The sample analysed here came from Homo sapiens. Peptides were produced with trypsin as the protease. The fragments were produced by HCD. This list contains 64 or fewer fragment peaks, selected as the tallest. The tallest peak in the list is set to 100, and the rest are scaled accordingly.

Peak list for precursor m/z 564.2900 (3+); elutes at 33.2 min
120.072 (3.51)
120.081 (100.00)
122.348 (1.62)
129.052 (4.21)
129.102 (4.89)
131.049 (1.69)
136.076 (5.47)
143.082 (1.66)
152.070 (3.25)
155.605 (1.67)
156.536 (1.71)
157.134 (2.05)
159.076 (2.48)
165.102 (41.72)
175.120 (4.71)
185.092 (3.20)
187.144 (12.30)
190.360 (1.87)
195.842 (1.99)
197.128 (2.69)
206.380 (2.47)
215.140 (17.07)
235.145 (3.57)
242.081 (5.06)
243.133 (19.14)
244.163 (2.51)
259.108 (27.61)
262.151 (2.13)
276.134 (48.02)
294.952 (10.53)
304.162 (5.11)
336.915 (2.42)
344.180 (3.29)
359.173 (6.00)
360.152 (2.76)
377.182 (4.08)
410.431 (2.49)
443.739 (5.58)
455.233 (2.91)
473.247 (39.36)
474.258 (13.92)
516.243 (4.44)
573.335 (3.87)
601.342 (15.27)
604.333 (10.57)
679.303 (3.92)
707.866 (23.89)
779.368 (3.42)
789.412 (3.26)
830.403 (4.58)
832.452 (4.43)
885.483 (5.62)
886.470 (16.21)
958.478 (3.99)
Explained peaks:
imm(F) 120.081
y(1) 175.120
int TI-CO 187.144
int TI-H2O 197.128
int TI 215.140
int IE 243.133
b(2)-NH3 259.108
y(2) 262.151
b(2) 276.134
int TIE 344.180
b(3)-H2O 359.173
b(3)-NH3 360.152
b(3) 377.182
y(4)-H2O 455.233
y(4) 473.247
y(5) 601.342
y(12) 2+ 707.866
y(7) 830.403
y(8) 958.478
Top hit: FQTIELQNDKPNSR isolated at M+1
How sure: 0.90
Also possible: none found
PTMs: none
Monoisotopic mass: 1688.8482 Da
Bonds covered: 8 of 13
Protein match: Serine/threonine-protein phosphatase 2A regulatory subunit B'' subunit alpha (PPP2R3A, Q06190)
Position in protein: 348-361
Organism: Homo sapiens
Neutral mass: 1689.848 Da (M+1 peak)